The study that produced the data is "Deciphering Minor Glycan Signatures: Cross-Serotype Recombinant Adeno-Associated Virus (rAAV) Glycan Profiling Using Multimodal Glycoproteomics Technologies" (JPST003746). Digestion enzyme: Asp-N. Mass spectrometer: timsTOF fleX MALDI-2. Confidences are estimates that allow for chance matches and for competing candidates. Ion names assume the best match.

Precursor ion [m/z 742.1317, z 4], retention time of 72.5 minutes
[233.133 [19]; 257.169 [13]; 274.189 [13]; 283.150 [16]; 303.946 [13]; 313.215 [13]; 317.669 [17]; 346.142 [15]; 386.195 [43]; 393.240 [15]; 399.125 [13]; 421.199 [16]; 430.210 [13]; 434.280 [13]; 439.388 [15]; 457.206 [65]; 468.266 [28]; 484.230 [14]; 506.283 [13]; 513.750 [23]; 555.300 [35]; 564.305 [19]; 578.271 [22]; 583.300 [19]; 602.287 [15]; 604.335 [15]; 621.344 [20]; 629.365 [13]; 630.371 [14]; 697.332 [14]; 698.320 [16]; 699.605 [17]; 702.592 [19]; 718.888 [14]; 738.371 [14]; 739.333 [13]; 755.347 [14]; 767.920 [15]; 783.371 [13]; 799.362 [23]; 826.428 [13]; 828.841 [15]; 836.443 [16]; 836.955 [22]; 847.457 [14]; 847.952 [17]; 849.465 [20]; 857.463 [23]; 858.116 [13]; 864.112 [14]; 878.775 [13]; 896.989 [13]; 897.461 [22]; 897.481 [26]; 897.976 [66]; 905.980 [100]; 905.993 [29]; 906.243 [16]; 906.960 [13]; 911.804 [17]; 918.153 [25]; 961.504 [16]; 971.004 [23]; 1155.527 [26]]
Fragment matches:
b8^2	457.206
y14^2	905.993
b10	1155.527
y14-NH3^2	897.481
b9^2	513.750
y13^2	857.463
b7	799.362
b10^2	578.271
y15-H2O^2	961.504
y14^3	604.335
y14-H2O^2	896.989
y2	274.189
y10-NH3^2	629.365
Leading candidate: DTSTRTHNLEPYFESFINNLRRRV
Conf.: 90%
Runners-up: none close
Modified residues: none; Formula: C129H201N41O40; Explained intensity: 24%; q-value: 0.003